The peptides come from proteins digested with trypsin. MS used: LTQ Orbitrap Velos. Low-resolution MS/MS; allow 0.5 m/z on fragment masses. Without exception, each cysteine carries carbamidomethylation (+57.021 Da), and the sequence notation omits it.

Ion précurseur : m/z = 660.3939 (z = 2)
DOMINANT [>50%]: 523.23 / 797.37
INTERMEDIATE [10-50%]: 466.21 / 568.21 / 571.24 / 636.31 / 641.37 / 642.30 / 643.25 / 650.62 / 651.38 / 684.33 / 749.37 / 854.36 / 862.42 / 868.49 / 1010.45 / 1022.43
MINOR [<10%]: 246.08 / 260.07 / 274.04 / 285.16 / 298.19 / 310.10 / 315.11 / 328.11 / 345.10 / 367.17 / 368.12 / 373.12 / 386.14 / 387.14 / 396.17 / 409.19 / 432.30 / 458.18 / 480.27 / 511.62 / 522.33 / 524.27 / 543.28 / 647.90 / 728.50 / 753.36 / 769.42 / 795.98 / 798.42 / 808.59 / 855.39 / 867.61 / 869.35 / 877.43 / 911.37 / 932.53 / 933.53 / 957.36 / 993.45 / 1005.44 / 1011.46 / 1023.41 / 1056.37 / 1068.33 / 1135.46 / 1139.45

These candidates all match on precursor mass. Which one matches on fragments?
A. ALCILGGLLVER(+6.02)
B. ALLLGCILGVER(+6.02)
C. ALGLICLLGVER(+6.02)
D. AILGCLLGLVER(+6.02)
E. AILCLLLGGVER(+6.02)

Answer: E, AILCLLLGGVER(+6.02).

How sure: secure, 99%
Annotated peaks: b(3) 298.19, y(2) 310.10, y(3) 409.19, b(4) 458.18, y(4) 466.21, y(9) 2+ 511.62, y(5) 523.23, y(5) isotope 524.27, a(5) 543.28, y(10) 2+ 568.21, b(5) 571.24, y(6) 636.31, prec-H2O 2+ 651.38, b(6) 684.33, y(7) 749.37, a(7) 769.42, b(7) 797.37, b(7) isotope 798.42, b(8) 854.36, b(8) isotope 855.39, y(8) 862.42, b(9) 911.37, b(10) 1010.45, b(10) isotope 1011.46, y(9) 1022.43, y(9) isotope 1023.41, y(10) 1135.46, b(11) 1139.45